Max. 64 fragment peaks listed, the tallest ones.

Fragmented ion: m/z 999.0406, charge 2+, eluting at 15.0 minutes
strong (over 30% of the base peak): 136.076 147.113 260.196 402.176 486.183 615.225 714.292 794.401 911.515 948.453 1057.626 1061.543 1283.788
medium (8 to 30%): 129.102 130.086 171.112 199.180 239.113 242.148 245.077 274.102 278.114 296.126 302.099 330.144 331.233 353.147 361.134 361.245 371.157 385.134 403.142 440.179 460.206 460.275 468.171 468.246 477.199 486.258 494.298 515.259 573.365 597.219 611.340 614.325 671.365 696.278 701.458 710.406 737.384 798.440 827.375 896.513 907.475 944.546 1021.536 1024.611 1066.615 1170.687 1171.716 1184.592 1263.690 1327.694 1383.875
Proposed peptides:
- [Gln->pyro-Glu]-QTTGDEVLIIQDKLEAIK 99%
Elemental formula: C88H149N21O31
Monoisotopic mass: 1996.0728 Da
Explained intensity: 48%
Cleavages seen: 13 of 17
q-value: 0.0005
Order taken from the database: Q1-G4, Q11-D12
Fragment annotation: 129.102 y1-H2O; 130.086 y1-NH3; 147.113 y1; 242.148 int(IQ); 245.077 int(DE); 260.196 y2; 274.102 int(TGD); 296.126 b3-H2O; 302.099 int(GDE); 331.233 y3; 353.147 b4-H2O; 371.157 b4; 403.142 int(TGDE); 460.275 y4; 468.171 b5-H2O; 486.183 b5; 486.258 int(DKLE); 573.365 y5; 597.219 b6-H2O; 615.225 b6; 696.278 b7-H2O; 701.458 y6; 714.292 b7; 827.375 b8; 944.546 y8; 1057.626 y9; 1283.788 y11

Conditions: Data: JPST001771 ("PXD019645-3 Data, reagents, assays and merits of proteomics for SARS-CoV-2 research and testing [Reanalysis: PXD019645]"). Sample details: material: cells. The peptides come from proteins digested with trypsin. Source instrument: Orbitrap Fusion Lumos.